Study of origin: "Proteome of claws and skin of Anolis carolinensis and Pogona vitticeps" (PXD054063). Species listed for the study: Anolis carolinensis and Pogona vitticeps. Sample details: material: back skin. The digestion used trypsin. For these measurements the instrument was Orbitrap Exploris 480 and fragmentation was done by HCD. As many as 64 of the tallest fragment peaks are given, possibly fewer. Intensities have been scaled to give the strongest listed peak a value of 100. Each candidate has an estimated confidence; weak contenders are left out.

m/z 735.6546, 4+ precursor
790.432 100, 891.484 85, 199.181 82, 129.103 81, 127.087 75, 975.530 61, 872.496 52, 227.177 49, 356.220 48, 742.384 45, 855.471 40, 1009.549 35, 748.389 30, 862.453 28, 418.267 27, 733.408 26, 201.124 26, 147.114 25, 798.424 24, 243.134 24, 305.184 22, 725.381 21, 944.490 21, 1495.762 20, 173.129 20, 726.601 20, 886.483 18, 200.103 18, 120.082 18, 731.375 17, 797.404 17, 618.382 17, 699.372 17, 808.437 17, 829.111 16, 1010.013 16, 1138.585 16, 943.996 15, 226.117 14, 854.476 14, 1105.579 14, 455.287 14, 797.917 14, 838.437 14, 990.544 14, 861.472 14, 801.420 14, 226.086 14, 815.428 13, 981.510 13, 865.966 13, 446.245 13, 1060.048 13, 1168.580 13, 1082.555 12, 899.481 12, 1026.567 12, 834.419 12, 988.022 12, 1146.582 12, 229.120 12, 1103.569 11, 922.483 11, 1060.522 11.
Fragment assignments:
129.10: y1-H2O
147.11: y1
199.18: a2
201.12: y4-NH3(2+)
227.18: b2
229.12: EV internal
243.13: IE internal
305.18: y3
356.22: b3
418.27: y4
446.25: y9(2+)
455.29: b4
618.38: y6
731.38: y14(2+)
733.41: y7
790.43: y8
829.11: y23(3+)
861.47: b15(2+)
891.48: y9
975.53: b17(2+)
990.54: y10
1009.55: b9
1105.58: y11
Proposed peptide: IIEVPVKDDEIKVQDLDVTGDTVLGTK, 99%
Molecular formula: C129H219N31O46; Precursor error: +4.8 ppm; Matched intensity: 51%; From protein: A-kinase anchor protein 12 isoform X1 (AKAP12, A0A6J0US52); Precursor neutral mass: 2938.589 Da